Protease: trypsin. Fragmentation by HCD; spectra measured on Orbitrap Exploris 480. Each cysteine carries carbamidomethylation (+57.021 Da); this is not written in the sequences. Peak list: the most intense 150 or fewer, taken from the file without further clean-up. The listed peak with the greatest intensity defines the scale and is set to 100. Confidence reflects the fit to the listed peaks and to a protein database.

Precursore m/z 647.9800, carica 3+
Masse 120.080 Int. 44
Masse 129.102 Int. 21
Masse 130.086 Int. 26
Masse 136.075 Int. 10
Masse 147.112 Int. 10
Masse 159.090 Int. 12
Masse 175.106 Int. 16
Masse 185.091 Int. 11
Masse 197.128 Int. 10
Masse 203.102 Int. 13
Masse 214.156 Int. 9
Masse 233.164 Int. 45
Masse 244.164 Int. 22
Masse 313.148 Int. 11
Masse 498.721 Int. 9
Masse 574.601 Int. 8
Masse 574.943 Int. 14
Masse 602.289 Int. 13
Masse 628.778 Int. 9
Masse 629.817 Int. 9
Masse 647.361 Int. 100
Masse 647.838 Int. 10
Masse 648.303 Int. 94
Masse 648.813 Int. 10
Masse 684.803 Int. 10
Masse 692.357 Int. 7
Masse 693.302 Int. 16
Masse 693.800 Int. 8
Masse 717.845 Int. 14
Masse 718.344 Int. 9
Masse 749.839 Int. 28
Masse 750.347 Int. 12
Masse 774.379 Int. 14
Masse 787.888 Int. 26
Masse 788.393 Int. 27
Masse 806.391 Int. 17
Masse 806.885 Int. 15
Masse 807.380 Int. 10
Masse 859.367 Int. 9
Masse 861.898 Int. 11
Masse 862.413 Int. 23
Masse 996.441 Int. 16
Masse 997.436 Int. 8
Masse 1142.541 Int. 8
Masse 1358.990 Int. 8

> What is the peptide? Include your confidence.
TTQLLEM(+15.99)IHENEENPK [almost certain]

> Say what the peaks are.
y1-H2O+ (129.102) | y1-NH3+ (130.086) | y1+ (147.112) | a2+ (175.106) | b2-H2O+ (185.091) | b2+ (203.102) | y2+ (244.164) | b3-H2O+ (313.148) | y8++ (498.721) | y10++ (628.778) | y11++ (693.302) | y11++ 13C (693.800) | y12-CH4SO++ (717.845) | y12-CH4SO++ 13C (718.344) | y12++ (749.839) | y12++ 13C (750.347) | y13++ (806.391) | y7+ (859.367) | y14-NH3++ (861.898) | y8+ (996.441) | y8+ 13C (997.436)

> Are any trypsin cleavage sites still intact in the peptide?
None.

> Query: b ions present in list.
b2.

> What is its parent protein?
tRNA (cytosine(34)-C(5))-methyltransferase (nsun-2, Q9BL15), residues 184 to 199.

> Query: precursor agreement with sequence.
The expected m/z is 647.9789, making the error +1.7 ppm.